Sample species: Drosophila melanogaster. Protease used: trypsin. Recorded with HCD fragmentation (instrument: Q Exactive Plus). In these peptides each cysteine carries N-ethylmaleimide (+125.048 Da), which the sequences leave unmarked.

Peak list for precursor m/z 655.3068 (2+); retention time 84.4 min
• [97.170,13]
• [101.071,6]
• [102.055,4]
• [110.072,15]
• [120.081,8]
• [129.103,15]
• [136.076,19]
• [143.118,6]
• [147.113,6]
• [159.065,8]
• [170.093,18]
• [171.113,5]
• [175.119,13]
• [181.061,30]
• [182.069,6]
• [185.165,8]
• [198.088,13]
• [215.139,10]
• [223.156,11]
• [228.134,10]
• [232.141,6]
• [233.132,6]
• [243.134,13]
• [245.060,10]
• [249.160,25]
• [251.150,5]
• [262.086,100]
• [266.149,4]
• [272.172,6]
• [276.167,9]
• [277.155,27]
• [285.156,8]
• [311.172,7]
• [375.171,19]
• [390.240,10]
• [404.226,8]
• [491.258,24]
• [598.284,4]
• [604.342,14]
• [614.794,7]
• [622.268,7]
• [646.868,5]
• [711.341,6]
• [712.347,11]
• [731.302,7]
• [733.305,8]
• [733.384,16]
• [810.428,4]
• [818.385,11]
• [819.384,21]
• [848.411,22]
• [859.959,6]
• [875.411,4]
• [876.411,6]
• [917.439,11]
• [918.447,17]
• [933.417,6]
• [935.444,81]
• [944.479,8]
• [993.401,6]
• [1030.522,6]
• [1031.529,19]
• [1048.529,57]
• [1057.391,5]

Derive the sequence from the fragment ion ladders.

A neutral mass of 1308.599 Da follows from the precursor at m/z 655.3068 with charge 2+.

y fragments, read from the C-terminus, starting with one water and one proton (19.018):
y1 175.119: +156.101 = R
y2 276.167: +101.048 = T
y3 404.226: +128.059 = Q
y4 491.258: +87.032 = S
y5 604.342: +113.084 = L/I
y6 733.384: +129.042 = E
y7 848.411: +115.027 = D
y8 935.444: +87.033 = S
y9 1048.529: +113.085 = L/I
Step from the last y ion to MH+: 261.08 = possibly M(+15.99) + N (order not shown)

The b series is read from the N-terminus and starts from a proton (1.007):
b2 262.086: +261.079 = possibly M(+15.99) + N (order not shown)
b3 375.171: +113.085 = L/I

Sequence with mass gaps: {261.079}LSDELSQTR. Each L may be isoleucine.

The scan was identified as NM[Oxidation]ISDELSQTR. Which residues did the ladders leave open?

NM[Oxidation] weighs 261.078, for the gap of 261.079.
Total: 1308.598 Da calculated, 1308.599 Da from the precursor.

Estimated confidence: firm
Interpreted peaks: y1 at 175.12, y2 at 276.17, y3 at 404.23, y4 at 491.26, y5 at 604.34, y6 at 733.38, y7 at 848.41, y8 at 935.44, y9 at 1048.53, y10 2+ at 598.28, b2 at 262.09, b3 at 375.17, y8-H2O at 917.44, y9-H2O at 1030.52, b2-CH4SO at 198.09, b2-NH3 at 245.06, b3-CH4SO at 311.17, int EL-CO at 215.14, int EL at 243.13, imm(Q) at 101.07, imm(E) at 102.06